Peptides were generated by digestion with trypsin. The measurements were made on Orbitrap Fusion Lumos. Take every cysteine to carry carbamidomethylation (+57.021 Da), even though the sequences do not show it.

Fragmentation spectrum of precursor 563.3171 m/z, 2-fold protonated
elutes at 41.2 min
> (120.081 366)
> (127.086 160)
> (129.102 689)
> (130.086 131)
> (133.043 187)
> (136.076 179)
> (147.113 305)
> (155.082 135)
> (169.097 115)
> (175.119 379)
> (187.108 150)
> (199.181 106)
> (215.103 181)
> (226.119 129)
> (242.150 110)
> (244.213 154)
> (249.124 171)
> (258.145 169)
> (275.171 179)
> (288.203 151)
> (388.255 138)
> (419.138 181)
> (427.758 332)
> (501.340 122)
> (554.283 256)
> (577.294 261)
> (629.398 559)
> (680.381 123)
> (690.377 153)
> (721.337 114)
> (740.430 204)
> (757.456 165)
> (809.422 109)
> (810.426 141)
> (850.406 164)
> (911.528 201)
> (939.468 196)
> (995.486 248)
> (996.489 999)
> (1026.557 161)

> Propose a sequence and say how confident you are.
VDGPQGALIQK, probability 0.99

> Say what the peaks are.
y1-H2O (129.102), y1-NH3 (130.086), y1 (147.113), a2 (187.108), b2 (215.103), internal-GAL (242.150), y2-NH3 (258.145), y2 (275.171), y3 (388.255), y8++ (427.758), y4 (501.340), y6 (629.398), y7-NH3 (740.430), y7 (757.456), y9 (911.528), y10 (1026.557)

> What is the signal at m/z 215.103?
The ion b2 accounts for m/z 215.103: the first 2 residues (VD), charge 1+.